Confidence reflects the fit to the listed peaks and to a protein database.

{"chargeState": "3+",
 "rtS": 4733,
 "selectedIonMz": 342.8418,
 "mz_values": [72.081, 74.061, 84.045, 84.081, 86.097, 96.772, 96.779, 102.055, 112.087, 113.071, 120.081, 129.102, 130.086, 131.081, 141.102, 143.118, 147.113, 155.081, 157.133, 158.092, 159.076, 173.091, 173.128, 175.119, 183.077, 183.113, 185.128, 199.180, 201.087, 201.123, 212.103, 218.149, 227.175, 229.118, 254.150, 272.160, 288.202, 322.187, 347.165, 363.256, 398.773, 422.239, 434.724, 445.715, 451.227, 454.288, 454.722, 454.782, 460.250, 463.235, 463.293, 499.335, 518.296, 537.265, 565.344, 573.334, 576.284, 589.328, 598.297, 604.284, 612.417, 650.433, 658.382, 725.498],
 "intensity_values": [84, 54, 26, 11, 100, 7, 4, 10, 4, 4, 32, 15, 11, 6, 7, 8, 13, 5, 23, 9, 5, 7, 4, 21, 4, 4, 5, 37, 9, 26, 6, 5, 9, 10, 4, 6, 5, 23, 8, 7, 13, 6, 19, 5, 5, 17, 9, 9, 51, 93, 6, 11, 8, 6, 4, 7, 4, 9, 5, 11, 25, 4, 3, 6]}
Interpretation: TGNRFEFR, very strong, 99%
Mods: none; Theoretical neutral mass: 1025.5043 Da; Intensity explained: 33%; Precursor neutral mass: 1025.504 Da; Termini: one end was not made by the enzyme; Stretches of unproven order: N3-R4
Labelled peaks:
175.119  y1
322.187  y2
451.227  y3
598.297  y4
434.724  y6^2
463.235  y7^2
159.076  b2
576.284  b5
158.092  y1-17
454.722  y7-17^2
74.061  a1
131.081  a2
84.045  imm E-18
102.055  imm E
112.087  imm R-17
120.081  imm F

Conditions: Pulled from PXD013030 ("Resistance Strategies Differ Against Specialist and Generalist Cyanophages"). Proteins were digested with trypsin. Spectra were acquired by HCD fragmentation; the instrument was Q Exactive.